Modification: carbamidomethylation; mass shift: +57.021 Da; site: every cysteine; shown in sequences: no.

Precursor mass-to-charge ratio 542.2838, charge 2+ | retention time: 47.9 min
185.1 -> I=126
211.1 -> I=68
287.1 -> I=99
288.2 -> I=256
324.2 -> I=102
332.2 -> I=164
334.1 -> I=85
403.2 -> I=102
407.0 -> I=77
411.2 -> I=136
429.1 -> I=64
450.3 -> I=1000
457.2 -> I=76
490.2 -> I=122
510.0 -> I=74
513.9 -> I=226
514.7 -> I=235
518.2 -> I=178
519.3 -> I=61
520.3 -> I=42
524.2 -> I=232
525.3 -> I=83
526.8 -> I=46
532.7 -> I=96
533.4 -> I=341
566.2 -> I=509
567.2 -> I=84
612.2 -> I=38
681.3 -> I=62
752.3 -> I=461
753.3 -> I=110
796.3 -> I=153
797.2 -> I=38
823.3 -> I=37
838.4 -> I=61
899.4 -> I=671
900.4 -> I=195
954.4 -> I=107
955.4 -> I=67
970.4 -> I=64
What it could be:
1) AIFWYDLR (0.99)
PTMs: none
Chemical formula: C54H74N12O12
Calculated monoisotopic mass: 1082.5549 Da
Share of listed intensity explained: 69%
Backbone bonds with an ion: 5 of 7
Measured neutral mass: 1082.553 Da
Cleavage: one end was not made by the enzyme
Order not fixed by the main ion series: A1-I2, L7-R8
Annotated peaks:
y2 +LR: 288.2
y3 +D: 403.2
y4 +Y: 566.2
y5 +W: 752.3
y6 +F: 899.4
y6^2: 450.3
b2 +AI: 185.1
b3 +F: 332.2
b4 +W: 518.2
b5 +Y: 681.3
b6 +D: 796.3
a4: 490.2
precursor-H2O^2: 533.4
b4 13C: 519.3
y4 13C: 567.2
y5 13C: 753.3
b6 13C: 797.2
y6 13C: 900.4

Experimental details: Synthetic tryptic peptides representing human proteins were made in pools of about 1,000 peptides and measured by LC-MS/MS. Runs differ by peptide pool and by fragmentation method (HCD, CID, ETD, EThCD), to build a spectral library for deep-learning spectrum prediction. Sample details: run type: standard; material: synthetic tryptic peptide pool. The measurements used Orbitrap Fusion ETD as the mass spectrometer and CID for fragmentation. Fragment m/z values are accurate only to about 0.5. These are synthetic peptides, not a digest.